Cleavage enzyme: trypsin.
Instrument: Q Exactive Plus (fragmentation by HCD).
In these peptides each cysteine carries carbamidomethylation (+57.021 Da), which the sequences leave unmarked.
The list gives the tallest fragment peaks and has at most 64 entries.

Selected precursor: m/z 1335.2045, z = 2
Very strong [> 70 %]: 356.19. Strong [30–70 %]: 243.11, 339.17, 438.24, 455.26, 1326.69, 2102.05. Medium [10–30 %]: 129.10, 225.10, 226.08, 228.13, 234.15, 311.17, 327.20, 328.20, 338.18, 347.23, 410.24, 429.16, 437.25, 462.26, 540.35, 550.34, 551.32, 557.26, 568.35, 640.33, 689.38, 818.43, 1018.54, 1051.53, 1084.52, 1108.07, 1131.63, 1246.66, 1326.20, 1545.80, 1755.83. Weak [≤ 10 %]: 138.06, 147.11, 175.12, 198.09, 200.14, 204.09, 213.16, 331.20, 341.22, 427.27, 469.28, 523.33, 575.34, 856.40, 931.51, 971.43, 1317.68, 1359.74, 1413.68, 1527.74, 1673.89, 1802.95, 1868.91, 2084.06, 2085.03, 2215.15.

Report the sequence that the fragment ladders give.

Converting the precursor at m/z 1335.2045 (2+) to neutral mass gives 2668.394 Da.

y ladder, starting at 19.018 for water plus a proton, read from the C-terminus:
y1 147.11: +128.09 = K
y2 234.15: +87.04 = S
y3 347.23: +113.08 = L/I
y4 462.26: +115.03 = D
y5 575.34: +113.08 = L/I
y6 689.38: +114.04 = N
y7 818.43: +129.05 = E
y8 931.51: +113.08 = L/I
y9 1018.54: +87.03 = S
y10 1131.63: +113.09 = L/I
y11 1246.66: +115.03 = D
y12 1359.74: +113.08 = L/I
y? 1545.80: +186.06 = a mass that would fit W, or A + D, or E + G
y? 1673.89: +128.09 = K
y? 1802.95: +129.06 = E
y? 2102.05: +299.10 = a gap of unknown composition
y? 2215.15: +113.10 = L/I
Last y ion to whole peptide (MH+): 454.25 = a gap of unknown composition

Series: b; read from: N-terminus; start: a proton (1.007):
b2 243.11: +242.10 = a mass that would fit N + Q
b3 356.19: +113.08 = L/I
b4 455.26: +99.07 = V
b5 568.35: +113.09 = L/I

Together the steps give [gap 242.10]LVL[gap 299.10]EK[gap 186.06]LDLSLENLDLSK, with each open stretch written as its mass. Read L as L or I.

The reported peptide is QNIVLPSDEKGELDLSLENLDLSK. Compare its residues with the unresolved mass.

QN accounts for the 242.10 gap (calc. 242.102).
PSD accounts for the 299.10 gap (calc. 299.112).
GE accounts for the 186.06 gap (calc. 186.064).
The whole peptide comes to 2668.381 Da, against 2668.394 measured.

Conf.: very strong, 99%
Fragment assignments: 129.10 y(1)-18; 147.11 y(1); 200.14 internal NI-28; 213.16 internal IV; 225.10 b(2)-18; 226.08 b(2)-17; 228.13 internal NI; 234.15 y(2); 243.11 b(2); 327.20 internal NIV; 328.20 a(3); 338.18 b(3)-18; 339.17 b(3)-17; 347.23 y(3); 356.19 b(3); 427.27 a(4); 429.16 internal PSDE; 437.25 b(4)-18; 438.24 b(4)-17; 455.26 b(4); 462.26 y(4); 540.35 a(5); 550.34 b(5)-18; 551.32 b(5)-17; 557.26 internal PSDEK; 568.35 b(5); 575.34 y(5); 689.38 y(6); 818.43 y(7); 931.51 y(8); 1018.54 y(9); 1051.53 y(19)^2+; 1108.07 y(20)^2+; 1131.63 y(10); 1246.66 y(11); 1326.20 p-18^2+; 1326.69 p-17^2+; 1359.74 y(12); 1545.80 y(14); 1673.89 y(15); 1802.95 y(16); 2085.03 y(19)-17; 2102.05 y(19); 2215.15 y(20)